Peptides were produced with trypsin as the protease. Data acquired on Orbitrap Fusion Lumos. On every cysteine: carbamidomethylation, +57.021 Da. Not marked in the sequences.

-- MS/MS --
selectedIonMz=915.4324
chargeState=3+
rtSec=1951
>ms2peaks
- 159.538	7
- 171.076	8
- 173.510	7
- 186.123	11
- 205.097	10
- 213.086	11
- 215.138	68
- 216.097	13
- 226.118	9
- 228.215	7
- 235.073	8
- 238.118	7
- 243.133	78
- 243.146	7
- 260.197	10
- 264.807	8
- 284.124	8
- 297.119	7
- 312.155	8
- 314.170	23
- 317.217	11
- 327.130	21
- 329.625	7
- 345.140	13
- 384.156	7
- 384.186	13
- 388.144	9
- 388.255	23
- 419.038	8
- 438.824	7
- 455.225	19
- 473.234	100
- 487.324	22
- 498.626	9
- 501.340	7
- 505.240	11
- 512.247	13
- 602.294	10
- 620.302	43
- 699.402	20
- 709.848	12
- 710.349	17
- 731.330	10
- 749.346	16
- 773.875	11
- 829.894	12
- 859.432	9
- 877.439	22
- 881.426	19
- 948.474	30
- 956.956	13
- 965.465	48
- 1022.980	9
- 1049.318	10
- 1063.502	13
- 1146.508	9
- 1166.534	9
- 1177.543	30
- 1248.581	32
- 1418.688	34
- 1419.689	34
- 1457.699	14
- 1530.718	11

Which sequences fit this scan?
#1 LEATGDNNPASQQGLANDAKEFPGGDK, probability 0.90

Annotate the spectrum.
* 473.234 = y5
* 243.133 = b2
* 215.138 = a2
* 965.465 = y19++
* 620.302 = y6
* 1419.689 = y14 13C
* 1418.688 = y14
* 1248.581 = y12
* 1177.543 = y11
* 948.474 = y9
* 314.170 = b3
* 877.439 = y8
* 327.130 = int PGGD
* 881.426 = y17++
* 455.225 = y5-H2O
* 710.349 = y14++ 13C
* 749.346 = y7
* 512.247 = int PASQQ
* 956.956 = y19-NH3++
* 345.140 = int ATGD
* 384.186 = int PASQ
* 1063.502 = y10
* 216.097 = int SQ
* 709.848 = y14++
* 773.875 = y15++
* 602.294 = y6-H2O
* 731.330 = y7-H2O
* 859.432 = y8-H2O
* 388.144 = int TGDN

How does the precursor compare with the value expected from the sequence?
Using the theoretical m/z of 915.4301, one obtains an error of +2.5 ppm.